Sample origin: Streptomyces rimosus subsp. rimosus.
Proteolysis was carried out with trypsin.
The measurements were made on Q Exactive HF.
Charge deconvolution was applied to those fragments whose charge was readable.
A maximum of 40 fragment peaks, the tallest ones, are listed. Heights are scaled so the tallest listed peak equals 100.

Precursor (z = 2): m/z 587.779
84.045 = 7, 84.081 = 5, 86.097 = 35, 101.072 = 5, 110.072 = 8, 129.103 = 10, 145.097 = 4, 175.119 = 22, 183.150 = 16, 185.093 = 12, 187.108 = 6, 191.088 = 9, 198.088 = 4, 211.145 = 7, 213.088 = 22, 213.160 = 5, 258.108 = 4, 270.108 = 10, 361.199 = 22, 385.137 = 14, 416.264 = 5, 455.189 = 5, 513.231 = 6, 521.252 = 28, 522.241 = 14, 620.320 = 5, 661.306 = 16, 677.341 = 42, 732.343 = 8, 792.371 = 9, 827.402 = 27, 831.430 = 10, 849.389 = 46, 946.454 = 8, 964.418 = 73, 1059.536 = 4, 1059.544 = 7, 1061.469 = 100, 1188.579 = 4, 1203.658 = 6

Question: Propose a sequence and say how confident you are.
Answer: LPDGDGVSVC[Carbamidomethyl]R, 0.99

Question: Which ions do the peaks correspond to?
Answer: 1061.469 y10, 964.418 y9, 849.389 y8, 677.341 y6, 86.097 immonium L/I, 521.252 y4, 175.119 y1, 213.088 internal PD, 183.150 a2, 385.137 internal PDGD, 185.093 internal PD-CO, 270.108 internal PDG, 792.371 y7, 211.145 b2, 187.108 internal VS, 620.320 y5

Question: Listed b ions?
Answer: b2.

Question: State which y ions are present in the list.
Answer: y1, y4, y5, y6, y7, y8, y9 and y10.

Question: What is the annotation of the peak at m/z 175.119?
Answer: Ion y1 is the peak at m/z 175.119: the last residue (R), charge 1+.